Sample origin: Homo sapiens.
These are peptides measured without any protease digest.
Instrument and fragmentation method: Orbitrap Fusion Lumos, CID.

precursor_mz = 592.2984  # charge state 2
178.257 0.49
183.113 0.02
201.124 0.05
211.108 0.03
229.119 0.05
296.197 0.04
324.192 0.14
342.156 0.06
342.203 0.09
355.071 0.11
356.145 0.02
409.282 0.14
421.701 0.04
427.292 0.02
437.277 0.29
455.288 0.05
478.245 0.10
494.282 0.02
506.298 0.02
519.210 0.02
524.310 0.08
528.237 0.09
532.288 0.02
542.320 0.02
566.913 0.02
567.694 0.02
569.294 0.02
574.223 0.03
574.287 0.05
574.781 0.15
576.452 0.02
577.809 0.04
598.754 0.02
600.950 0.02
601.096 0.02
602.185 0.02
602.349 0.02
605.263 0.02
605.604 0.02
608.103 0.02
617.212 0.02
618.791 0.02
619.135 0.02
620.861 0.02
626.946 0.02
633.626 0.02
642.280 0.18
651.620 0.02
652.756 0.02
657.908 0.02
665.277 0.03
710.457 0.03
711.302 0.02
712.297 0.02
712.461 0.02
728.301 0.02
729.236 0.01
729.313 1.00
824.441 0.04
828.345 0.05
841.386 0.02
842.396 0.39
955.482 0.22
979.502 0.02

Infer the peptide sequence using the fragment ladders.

Precursor (2+) at m/z 592.2984: neutral mass 1182.582 Da.

y series, read from the C-terminus, beginning at water plus a proton (19.018):
y2 342.156: +323.138 = a gap that may be H + W (this step gives no order)
y3 528.237: +186.081 = W
y4 642.280: +114.043 = N
y5 729.313: +87.033 = S
y6 842.396: +113.083 = L/I
y7 955.482: +113.086 = L/I
How far from the last y ion to MH+? 228.11 = a gap that may be D + L/I, or E + V, or M + P (this step gives no order)

The b ladder begins at 1.007 (a proton) and is read from the N-terminus:
b2 229.119: +228.112 = a gap that may be D + L/I, or E + V, or M + P (this step gives no order)
b3 342.203: +113.084 = L/I
b4 455.288: +113.085 = L/I
b5 542.320: +87.032 = S
b? 979.502: +437.182 = a gap of unknown composition
Step from the last b ion to MH+ less water: 186.08 = W

Between the cleavages of b 979.502 and y 342.156, by the precursor mass: 137.06 = H

What the steps support is <228.112>LLSNWHW; they leave the rest open. L is written for L/I.

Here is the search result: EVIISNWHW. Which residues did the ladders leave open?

228.112: EV, 228.111 by calculation
The whole peptide comes to 1182.582 Da, against 1182.582 measured.

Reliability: 0.99
Peaks accounted for:
* 342.156 = y(2)
* 528.237 = y(3)
* 642.280 = y(4)
* 729.313 = y(5)
* 842.396 = y(6)
* 421.701 = y(6)^2+
* 955.482 = y(7)
* 478.245 = y(7)^2+
* 229.119 = b(2)
* 342.203 = b(3)
* 455.288 = b(4)
* 542.320 = b(5)
* 979.502 = b(8)
* 711.302 = y(5)-18
* 211.108 = b(2)-18
* 324.192 = b(3)-18
* 437.277 = b(4)-18
* 524.310 = b(5)-18
* 201.124 = a(2)
* 427.292 = a(4)
Probable co-eluting peptide: DSFSDLYSSY [z=2] - y(3) 356.145, y(4) 519.210, b(6) 665.277, b(7) 828.345